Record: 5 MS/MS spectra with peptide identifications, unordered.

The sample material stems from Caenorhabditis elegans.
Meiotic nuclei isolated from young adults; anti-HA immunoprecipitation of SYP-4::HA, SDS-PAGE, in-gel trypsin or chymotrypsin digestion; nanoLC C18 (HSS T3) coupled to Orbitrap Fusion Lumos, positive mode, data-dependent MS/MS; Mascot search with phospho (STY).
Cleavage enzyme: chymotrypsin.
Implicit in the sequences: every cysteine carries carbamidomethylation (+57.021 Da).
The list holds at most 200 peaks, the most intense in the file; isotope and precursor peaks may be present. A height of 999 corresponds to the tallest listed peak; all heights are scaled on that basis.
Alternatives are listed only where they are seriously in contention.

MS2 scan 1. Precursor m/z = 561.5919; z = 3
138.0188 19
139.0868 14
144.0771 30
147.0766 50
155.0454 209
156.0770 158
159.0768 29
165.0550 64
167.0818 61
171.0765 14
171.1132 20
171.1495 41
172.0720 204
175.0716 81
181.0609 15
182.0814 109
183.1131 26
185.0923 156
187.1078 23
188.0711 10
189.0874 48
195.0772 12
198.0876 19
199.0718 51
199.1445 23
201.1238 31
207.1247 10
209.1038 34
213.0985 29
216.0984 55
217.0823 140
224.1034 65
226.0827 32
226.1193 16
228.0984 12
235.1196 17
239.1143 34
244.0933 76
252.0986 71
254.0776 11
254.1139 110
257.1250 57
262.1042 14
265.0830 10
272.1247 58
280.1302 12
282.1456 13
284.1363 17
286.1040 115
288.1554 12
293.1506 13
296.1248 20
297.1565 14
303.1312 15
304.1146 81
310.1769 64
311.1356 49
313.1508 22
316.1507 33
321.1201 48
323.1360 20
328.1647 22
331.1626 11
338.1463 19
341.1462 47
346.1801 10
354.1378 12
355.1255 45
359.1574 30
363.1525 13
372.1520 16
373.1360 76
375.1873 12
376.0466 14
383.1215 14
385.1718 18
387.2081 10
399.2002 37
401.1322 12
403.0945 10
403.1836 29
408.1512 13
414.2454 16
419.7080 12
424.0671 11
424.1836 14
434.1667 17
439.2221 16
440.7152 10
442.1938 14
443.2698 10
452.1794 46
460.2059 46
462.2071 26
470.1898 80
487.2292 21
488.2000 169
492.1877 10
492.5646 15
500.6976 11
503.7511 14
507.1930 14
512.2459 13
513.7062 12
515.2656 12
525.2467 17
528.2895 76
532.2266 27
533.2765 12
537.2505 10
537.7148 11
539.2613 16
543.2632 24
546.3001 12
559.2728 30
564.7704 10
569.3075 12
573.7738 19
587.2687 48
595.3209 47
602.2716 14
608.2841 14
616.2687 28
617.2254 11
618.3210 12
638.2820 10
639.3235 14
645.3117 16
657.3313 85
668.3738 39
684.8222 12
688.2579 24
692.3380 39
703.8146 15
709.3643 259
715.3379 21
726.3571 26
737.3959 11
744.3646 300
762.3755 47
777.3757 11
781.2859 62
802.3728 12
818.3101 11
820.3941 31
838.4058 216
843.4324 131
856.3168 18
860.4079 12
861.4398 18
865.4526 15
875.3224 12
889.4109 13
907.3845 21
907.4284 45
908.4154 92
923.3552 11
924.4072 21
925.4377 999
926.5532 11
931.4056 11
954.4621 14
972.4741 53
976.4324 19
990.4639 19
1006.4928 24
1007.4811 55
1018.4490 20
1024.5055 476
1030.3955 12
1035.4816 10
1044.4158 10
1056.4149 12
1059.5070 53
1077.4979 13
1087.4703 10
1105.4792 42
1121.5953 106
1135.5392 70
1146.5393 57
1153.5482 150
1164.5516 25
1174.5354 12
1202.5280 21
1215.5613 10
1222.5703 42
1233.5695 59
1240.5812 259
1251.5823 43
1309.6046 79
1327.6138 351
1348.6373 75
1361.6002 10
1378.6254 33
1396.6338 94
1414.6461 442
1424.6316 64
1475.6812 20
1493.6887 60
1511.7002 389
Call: GNPSSSEVSENREKY 99%
Intensity explained: 63% | Bond coverage: 13 of 14
Fragment ions: 182.0814 y1 +Y | 310.1769 y2 +K | 439.2221 y3 +E | 595.3209 y4 +R | 709.3643 y5 +N | 838.4058 y6 +E | 419.7080 y6^2 | 925.4377 y7 +S | 1024.5055 y8 +V | 1153.5482 y9 +E | 1240.5812 y10 +S | 1327.6138 y11 +S | 1414.6461 y12 +S | 1511.7002 y13 +P | 172.0720 b2 +GN | 293.1506 y2-NH3 | 147.0766 y2-NH3^2 | 692.3380 y5-NH3 | 346.1801 y5-H2O^2 | 820.3941 y6-H2O | 907.4284 y7-H2O | 908.4154 y7-NH3 | 1006.4928 y8-H2O | 1007.4811 y8-NH3 | 503.7511 y8-H2O^2 | 1135.5392 y9-H2O | 1222.5703 y10-H2O | 1309.6046 y11-H2O | 1396.6338 y12-H2O | 1493.6887 y13-H2O | 155.0454 b2-NH3 | 252.0986 b3-NH3 | 338.1463 b4-H2O | 144.0771 a2 | 167.0818 int. PS-H2O | 175.0716 int. SS | 185.0923 int. PS | 187.1078 int. VS | 189.0874 int. SE-CO | 199.0718 int. SE-H2O | 216.0984 int. EN-CO | 217.0823 int. SE | 226.0827 int. EN-H2O | 244.0933 int. EN | 254.1139 int. PSS-H2O | 262.1042 int. SSS | 272.1247 int. PSS | 286.1040 int. SSE-H2O | 304.1146 int. SSE | 316.1507 int. SEV | 359.1574 int. PSSS | 403.1836 int. SSEV | 414.2454 int. REK | 487.2292 int. SENR | 488.2000 int. PSSSE | 528.2895 int. NREK | 587.2687 int. PSSSEV

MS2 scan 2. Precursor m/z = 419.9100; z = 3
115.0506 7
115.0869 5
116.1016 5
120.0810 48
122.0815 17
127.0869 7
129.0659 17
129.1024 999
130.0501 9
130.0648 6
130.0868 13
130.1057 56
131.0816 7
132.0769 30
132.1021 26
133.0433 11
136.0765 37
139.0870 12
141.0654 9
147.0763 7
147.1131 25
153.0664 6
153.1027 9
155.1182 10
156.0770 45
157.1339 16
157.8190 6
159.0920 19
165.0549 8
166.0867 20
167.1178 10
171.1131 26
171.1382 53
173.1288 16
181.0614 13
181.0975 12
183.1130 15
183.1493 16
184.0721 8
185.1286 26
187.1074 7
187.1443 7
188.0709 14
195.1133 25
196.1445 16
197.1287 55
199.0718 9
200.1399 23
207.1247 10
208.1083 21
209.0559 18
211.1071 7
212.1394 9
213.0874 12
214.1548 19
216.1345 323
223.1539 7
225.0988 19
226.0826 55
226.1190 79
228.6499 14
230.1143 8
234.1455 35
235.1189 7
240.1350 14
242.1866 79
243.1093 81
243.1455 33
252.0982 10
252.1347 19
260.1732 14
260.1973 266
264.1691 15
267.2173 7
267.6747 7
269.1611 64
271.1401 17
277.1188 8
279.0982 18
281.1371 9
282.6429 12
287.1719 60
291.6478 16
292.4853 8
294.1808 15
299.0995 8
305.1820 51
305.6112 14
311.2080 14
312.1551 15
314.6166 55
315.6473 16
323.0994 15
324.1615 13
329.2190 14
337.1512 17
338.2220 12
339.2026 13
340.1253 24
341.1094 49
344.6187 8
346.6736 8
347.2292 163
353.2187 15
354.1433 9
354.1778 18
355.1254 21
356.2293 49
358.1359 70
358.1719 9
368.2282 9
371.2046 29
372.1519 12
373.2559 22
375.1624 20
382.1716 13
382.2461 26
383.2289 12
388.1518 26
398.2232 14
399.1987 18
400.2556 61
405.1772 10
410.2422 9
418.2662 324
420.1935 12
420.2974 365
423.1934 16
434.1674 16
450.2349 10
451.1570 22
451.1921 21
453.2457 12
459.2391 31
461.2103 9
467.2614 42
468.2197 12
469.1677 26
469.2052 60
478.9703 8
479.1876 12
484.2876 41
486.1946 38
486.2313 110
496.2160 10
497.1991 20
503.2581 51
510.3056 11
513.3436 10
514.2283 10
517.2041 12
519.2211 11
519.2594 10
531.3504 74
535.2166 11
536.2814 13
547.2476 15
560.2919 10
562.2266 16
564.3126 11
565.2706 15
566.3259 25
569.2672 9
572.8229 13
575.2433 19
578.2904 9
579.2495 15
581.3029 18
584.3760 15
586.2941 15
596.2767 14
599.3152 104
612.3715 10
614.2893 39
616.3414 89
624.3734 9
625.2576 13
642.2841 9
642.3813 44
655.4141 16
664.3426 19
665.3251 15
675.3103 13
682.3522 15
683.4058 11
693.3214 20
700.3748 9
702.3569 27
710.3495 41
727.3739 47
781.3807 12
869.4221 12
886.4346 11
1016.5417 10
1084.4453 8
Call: LKNQDQIASKL 99%
Intensity explained: 29% | Bond coverage: 10 of 10
Fragment ions: 132.1021 y1 +L | 260.1973 y2 +K | 347.2292 y3 +S | 418.2662 y4 +A | 531.3504 y5 +I | 1016.5417 y9 | 572.8229 y10^2 +K | 242.1866 b2 +LK | 356.2293 b3 +N | 484.2876 b4 +Q | 599.3152 b5 +D | 727.3739 b6 +Q | 329.2190 y3-H2O | 400.2556 y4-H2O | 513.3436 y5-H2O | 642.3813 y6-NH3 | 564.3126 y10-NH3^2 | 338.2220 b3-H2O | 339.2026 b3-NH3 | 467.2614 b4-NH3 | 581.3029 b5-H2O | 291.6478 b5-NH3^2 | 710.3495 b6-NH3 | 269.1611 int. ASK-H2O | 287.1719 int. ASK | 358.1359 int. NQD | 371.2046 int. KNQ | 372.1519 int. QDQ | 486.1946 int. NQDQ | 486.2313 int. KNQD

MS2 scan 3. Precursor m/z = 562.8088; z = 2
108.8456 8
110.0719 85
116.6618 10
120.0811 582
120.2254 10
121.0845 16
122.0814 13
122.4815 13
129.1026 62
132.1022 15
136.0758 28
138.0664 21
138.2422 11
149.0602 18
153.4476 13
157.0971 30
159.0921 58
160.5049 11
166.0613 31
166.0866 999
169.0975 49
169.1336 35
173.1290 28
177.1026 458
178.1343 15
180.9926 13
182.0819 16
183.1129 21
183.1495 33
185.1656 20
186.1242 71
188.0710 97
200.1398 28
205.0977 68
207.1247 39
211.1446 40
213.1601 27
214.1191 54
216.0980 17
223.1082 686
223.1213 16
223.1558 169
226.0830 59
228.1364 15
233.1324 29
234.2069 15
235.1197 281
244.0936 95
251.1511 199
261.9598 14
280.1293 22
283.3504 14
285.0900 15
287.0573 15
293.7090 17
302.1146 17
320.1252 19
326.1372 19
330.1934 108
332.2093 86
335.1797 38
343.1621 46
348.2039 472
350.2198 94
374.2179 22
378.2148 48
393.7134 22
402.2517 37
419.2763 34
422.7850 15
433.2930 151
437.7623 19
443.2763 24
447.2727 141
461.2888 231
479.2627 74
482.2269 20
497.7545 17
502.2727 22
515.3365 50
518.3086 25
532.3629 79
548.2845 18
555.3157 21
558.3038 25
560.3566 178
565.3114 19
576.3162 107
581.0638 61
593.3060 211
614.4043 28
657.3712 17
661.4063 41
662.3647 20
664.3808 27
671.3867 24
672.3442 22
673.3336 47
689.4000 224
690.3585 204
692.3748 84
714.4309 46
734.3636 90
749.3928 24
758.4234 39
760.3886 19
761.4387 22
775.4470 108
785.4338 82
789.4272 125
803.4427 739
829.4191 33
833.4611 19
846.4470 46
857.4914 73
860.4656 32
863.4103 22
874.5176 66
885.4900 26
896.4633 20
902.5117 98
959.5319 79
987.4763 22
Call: LPHIVENVGF 99%
Intensity explained: 71% | Bond coverage: 8 of 9
Fragment ions: 166.0866 y1 +F | 223.1082 y2 +G | 211.1446 b2 +LP | 348.2039 b3 +H | 461.2888 b4 +I | 560.3566 b5 +V | 689.4000 b6 +E | 803.4427 b7 +N | 902.5117 b8 +V | 959.5319 b9 +G | 205.0977 y2-H2O | 760.3886 y7-NH3 | 896.4633 y8-H2O | 497.7545 y9-NH3^2 | 330.1934 b3-H2O | 443.2763 b4-H2O | 671.3867 b6-H2O | 785.4338 b7-H2O | 393.7134 b7-NH3^2 | 885.4900 b8-NH3 | 183.1495 a2 | 433.2930 a4 | 532.3629 a5 | 661.4063 a6 | 775.4470 a7 | 874.5176 a8 | 129.1026 int. VG-CO | 157.0971 int. VG | 185.1656 int. IV-CO | 186.1242 int. NV-CO | 207.1247 int. PH-CO | 213.1601 int. IV | 214.1191 int. NV | 216.0980 int. EN-CO | 223.1558 int. HI-CO | 226.0830 int. EN-H2O | 235.1197 int. PH | 244.0936 int. EN | 251.1511 int. HI | 343.1621 int. VEN | 350.2198 int. HIV | 447.2727 int. PHIV | 479.2627 int. HIVE | 576.3162 int. PHIVE | 690.3585 int. PHIVEN | 110.0719 Imm-H | 120.0811 Imm-F | 121.0845 Imm-F 13C

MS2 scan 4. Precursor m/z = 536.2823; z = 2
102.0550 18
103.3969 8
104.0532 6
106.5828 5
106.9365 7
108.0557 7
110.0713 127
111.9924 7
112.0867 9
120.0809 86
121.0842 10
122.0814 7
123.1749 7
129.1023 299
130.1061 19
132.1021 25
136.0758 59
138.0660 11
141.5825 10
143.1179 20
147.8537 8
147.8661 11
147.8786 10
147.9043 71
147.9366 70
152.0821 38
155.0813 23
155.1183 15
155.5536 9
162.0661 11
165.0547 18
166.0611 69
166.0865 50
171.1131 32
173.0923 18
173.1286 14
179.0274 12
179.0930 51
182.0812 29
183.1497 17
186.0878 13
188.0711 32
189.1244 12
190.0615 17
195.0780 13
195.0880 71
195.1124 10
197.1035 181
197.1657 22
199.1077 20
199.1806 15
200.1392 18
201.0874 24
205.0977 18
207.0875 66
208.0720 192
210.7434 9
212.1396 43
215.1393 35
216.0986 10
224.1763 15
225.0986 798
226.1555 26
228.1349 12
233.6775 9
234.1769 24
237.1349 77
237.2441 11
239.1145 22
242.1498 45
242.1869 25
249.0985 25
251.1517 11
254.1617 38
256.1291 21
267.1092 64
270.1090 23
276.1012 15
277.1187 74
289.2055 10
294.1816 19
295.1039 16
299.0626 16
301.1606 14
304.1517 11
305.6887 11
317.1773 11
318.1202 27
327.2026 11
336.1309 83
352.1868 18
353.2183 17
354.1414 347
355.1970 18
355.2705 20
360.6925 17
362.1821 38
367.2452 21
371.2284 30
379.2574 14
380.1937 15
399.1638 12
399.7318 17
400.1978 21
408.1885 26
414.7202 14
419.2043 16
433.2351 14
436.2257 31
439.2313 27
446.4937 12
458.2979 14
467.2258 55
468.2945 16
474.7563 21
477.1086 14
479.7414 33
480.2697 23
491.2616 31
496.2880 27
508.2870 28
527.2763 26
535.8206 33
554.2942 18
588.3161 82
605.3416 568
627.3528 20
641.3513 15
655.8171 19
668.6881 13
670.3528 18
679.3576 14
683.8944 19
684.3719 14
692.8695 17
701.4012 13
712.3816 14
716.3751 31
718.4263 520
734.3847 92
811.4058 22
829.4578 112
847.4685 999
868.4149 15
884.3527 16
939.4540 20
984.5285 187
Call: SHELPRYGL 99%
Intensity explained: 61% | Bond coverage: 8 of 8
Fragment ions: 132.1021 y1 +L | 189.1244 y2 +G | 352.1868 y3 +Y | 508.2870 y4 +R | 605.3416 y5 +P | 718.4263 y6 +L | 847.4685 y7 +E | 984.5285 y8 +H | 225.0986 b2 +SH | 354.1414 b3 +E | 467.2258 b4 +L | 360.6925 b6^2 +PR | 171.1131 y2-H2O | 491.2616 y4-NH3 | 588.3161 y5-NH3 | 701.4012 y6-NH3 | 829.4578 y7-H2O | 207.0875 b2-H2O | 336.1309 b3-H2O | 197.1035 a2 | 439.2313 a4 | 527.2763 precursor-H2O^2 | 239.1145 int. HE-CO | 249.0985 int. HE-H2O | 254.1617 int. PR | 267.1092 int. HE | 362.1821 int. HEL-H2O | 367.2452 int. LPR | 380.1937 int. HEL | 496.2880 int. ELPR | 102.0550 Imm-E | 110.0713 Imm-H | 112.0867 Imm-R-NH3 | 136.0758 Imm-Y

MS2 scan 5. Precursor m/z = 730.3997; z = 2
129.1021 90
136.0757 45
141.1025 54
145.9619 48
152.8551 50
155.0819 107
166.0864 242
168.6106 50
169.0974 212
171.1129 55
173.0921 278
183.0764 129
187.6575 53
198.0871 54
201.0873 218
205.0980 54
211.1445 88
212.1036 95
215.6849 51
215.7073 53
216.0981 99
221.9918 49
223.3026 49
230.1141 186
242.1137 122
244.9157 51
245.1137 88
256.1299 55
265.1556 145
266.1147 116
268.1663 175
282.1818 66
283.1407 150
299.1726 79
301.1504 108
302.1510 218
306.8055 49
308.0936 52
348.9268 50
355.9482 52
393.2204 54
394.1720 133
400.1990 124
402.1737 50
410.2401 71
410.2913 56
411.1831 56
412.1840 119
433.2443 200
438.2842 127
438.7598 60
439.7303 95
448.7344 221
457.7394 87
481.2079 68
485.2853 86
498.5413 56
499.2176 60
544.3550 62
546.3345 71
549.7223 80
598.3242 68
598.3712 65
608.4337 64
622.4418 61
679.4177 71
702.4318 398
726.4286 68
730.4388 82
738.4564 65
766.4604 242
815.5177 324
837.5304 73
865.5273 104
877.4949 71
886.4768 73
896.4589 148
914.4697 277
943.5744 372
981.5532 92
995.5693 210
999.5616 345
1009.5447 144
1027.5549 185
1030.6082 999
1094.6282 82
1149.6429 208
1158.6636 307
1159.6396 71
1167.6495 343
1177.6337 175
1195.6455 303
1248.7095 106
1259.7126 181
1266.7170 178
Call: EATQSQIRLPAVF 99%
Intensity explained: 64% | Bond coverage: 10 of 12
Fragment ions: 166.0864 y1 +F | 265.1556 y2 +V | 433.2443 y4 +PA | 546.3345 y5 +L | 702.4318 y6 +R | 815.5177 y7 +I | 943.5744 y8 +Q | 1030.6082 y9 +S | 1158.6636 y10 +Q | 1259.7126 y11 +T | 201.0873 b2 +EA | 914.4697 b8 | 457.7394 b8^2 | 1027.5549 b9 +L | 1195.6455 b11 +PA | 598.3242 b11^2 | 183.0764 b2-H2O | 412.1840 b4-H2O | 499.2176 b5-H2O | 896.4589 b8-H2O | 448.7344 b8-H2O^2 | 1009.5447 b9-H2O | 1177.6337 b11-H2O | 173.0921 a2 | 886.4768 a8 | 999.5616 a9 | 1167.6495 a11 | 141.1025 int. PA-CO | 169.0974 int. PA | 171.1129 int. AV | 198.0871 int. QS-H2O | 211.1445 int. LP | 212.1036 int. TQ-H2O | 216.0981 int. QS | 230.1141 int. TQ | 268.1663 int. PAV | 282.1818 int. LPA | 283.1407 int. ATQ-H2O | 301.1504 int. ATQ | 438.2842 int. RLPA | 485.2853 int. SQIR